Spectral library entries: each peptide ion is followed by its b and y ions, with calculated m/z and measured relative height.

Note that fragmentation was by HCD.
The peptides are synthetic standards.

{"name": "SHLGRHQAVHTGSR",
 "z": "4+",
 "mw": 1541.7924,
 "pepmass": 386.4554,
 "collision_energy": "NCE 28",
 "peakList": [[175.119, 2851, "y1+"], [225.098, 6254, "b2+"], [279.143, 1996, "y5++"], [319.172, 4213, "y3+"], [402.546, 4753, "y11+++"], [408.715, 2156, "b7++"], [420.220, 6357, "y4+"], [440.241, 9999, "y12+++"], [444.233, 4687, "b8++"], [485.927, 1494, "y13+++"], [493.768, 2365, "b9++"], [557.279, 2719, "y5+"]]}

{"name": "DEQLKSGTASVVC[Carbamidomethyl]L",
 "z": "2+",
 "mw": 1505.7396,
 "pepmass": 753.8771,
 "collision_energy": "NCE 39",
 "peakList": [[132.102, 851, "y1+"], [245.077, 4599, "b2+"], [292.133, 9999, "y2+"], [373.135, 6586, "b3+"], [391.201, 673, "y3+"], [486.219, 2245, "b4+"], [577.301, 154, "y5+"], [614.314, 322, "b5+"], [701.346, 755, "b6+"], [758.368, 214, "b7+"], [859.416, 231, "b8+"], [930.453, 467, "b9+"], [1017.485, 621, "b10+"], [1116.553, 300, "b11+"]]}

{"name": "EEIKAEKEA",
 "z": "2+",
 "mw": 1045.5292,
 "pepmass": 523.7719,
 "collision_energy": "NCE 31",
 "peakList": [[219.098, 1461, "y2+"], [259.092, 9999, "b2+"], [338.187, 2239, "y6++"], [347.193, 3318, "y3+"], [394.729, 4108, "y7++"], [414.727, 1043, "b7++"], [476.235, 1965, "y4+"], [479.248, 6425, "b8++"], [547.272, 6806, "y5+"], [571.309, 1926, "b5+"], [675.367, 7734, "y6+"], [700.351, 3479, "b6+"], [788.451, 4074, "y7+"], [828.446, 1794, "b7+"]]}

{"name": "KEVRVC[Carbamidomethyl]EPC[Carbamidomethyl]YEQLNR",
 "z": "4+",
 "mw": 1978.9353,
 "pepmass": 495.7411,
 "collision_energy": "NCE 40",
 "peakList": [[175.119, 9999, "y1+"], [289.162, 2988, "y2+"], [386.710, 709, "b6++"], [402.246, 4908, "y3+"], [451.232, 4306, "b7++"], [499.758, 2628, "b8++"], [530.305, 4912, "y4+"], [579.773, 1648, "b9++"], [659.347, 2207, "y5+"], [822.410, 827, "y6+"], [901.456, 3780, "b7+"]]}

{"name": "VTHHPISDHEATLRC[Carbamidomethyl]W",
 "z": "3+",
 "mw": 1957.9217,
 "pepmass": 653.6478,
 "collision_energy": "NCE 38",
 "peakList": [[201.123, 1008, "b2+"], [205.097, 433, "y1+"], [338.182, 5395, "b3+"], [365.128, 1791, "y2+"], [444.222, 468, "b8++"], [475.241, 3042, "b4+"], [512.752, 940, "b9++"], [521.229, 1302, "y3+"], [536.753, 2425, "y8++"], [572.294, 269, "b5+"], [577.273, 444, "b10++"], [594.267, 601, "y9++"], [612.791, 179, "b11++"], [634.313, 1625, "y4+"], [637.783, 1676, "y10++"], [694.325, 1165, "y11++"], [735.361, 4289, "y5+"], [742.851, 5146, "y12++"], [806.398, 9999, "y6+"], [811.381, 743, "y13++"], [887.437, 1758, "b8+"], [935.440, 6689, "y7+"], [1024.496, 139, "b9+"], [1072.499, 2832, "y8+"], [1187.526, 666, "y9+"], [1274.558, 2683, "y10+"], [1387.642, 752, "y11+"], [1484.695, 1321, "y12+"]]}

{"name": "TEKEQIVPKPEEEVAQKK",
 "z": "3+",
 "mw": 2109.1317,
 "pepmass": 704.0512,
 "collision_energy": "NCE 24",
 "peakList": [[147.113, 2120, "y1+"], [231.098, 1952, "b2+"], [275.208, 890, "y2+"], [359.193, 1154, "b3+"], [488.235, 2551, "b4+"], [529.280, 7140, "y9++"], [616.294, 1893, "b5+"], [640.348, 1147, "b11++"], [641.854, 8562, "y11++"], [691.388, 5128, "y12++"], [704.870, 9999, "b12++"], [729.378, 2716, "b6+"], [747.930, 2793, "y13++"], [769.391, 852, "b13++"], [811.959, 4241, "y14++"], [828.446, 6169, "b7+"], [876.481, 6909, "y15++"], [918.473, 1800, "b16++"], [940.528, 4519, "y16++"], [982.520, 1517, "b17++"], [1053.594, 1092, "b9+"], [1057.552, 4574, "y9+"], [1282.700, 1392, "y11+"]]}

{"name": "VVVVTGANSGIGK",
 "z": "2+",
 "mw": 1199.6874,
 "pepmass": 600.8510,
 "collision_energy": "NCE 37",
 "peakList": [[147.113, 220, "y1+"], [199.144, 9999, "b2+"], [204.134, 1251, "y2+"], [298.213, 3254, "b3+"], [317.218, 597, "y3+"], [374.240, 1356, "y4+"], [397.281, 228, "b4+"], [402.714, 138, "y9++"], [461.272, 1555, "y5+"], [498.329, 40, "b5+"], [575.315, 1027, "y6+"], [646.352, 705, "y7+"], [703.373, 2394, "y8+"], [804.421, 4284, "y9+"], [903.489, 1966, "y10+"], [1002.558, 1459, "y11+"], [1101.626, 101, "y12+"]]}

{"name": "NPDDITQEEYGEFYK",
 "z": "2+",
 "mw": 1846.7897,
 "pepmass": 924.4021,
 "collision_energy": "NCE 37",
 "peakList": [[147.113, 9750, "y1+"], [212.103, 9999, "b2+"], [310.176, 9828, "y2+"], [442.157, 7553, "b4+"], [457.245, 9843, "y3+"], [643.309, 9848, "y5+"], [806.372, 7504, "y6+"], [1293.563, 9491, "y10+"]]}

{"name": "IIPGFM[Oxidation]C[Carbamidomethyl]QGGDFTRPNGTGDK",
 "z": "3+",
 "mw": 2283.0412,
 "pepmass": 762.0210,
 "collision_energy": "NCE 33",
 "peakList": [[147.113, 9060, "y1+"], [227.175, 6009, "b2+"], [262.140, 2942, "y2+"], [319.161, 2540, "y3+"], [477.230, 2814, "y5+"], [546.775, 9999, "y10++"], [661.310, 8115, "y13++"], [688.326, 6476, "y7+"], [725.339, 2939, "y14++"], [805.355, 8477, "y15++"], [844.427, 2982, "y8+"], [847.395, 5537, "b15++"], [878.872, 4766, "y16++"], [945.475, 2250, "y9+"], [963.443, 2207, "b8+"], [980.917, 5021, "y18++"], [1029.444, 9753, "y19++"], [1092.543, 2868, "y10+"], [1264.592, 2695, "y12+"], [1321.613, 4640, "y13+"]]}

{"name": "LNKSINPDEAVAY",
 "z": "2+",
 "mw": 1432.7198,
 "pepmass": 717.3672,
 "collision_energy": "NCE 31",
 "peakList": [[182.081, 9999, "y1+"], [228.134, 1434, "b2+"], [253.118, 9340, "y2+"], [335.698, 66, "b6++"], [352.187, 329, "y3+"], [356.229, 798, "b3+"], [384.224, 112, "b7++"], [423.224, 69, "y4+"], [441.738, 1850, "b8++"], [443.261, 1330, "b4+"], [506.259, 3337, "b9++"], [541.777, 3183, "b10++"], [552.266, 78, "y5+"], [556.345, 1231, "b5+"], [591.312, 463, "b11++"], [626.830, 212, "b12++"], [670.388, 3615, "b6+"], [764.346, 708, "y7+"], [767.441, 127, "b7+"], [878.389, 54, "y8+"], [882.468, 848, "b8+"], [1011.511, 1273, "b9+"], [1082.548, 5239, "b10+"], [1181.616, 1625, "b11+"], [1206.600, 127, "y11+"], [1252.653, 292, "b12+"]]}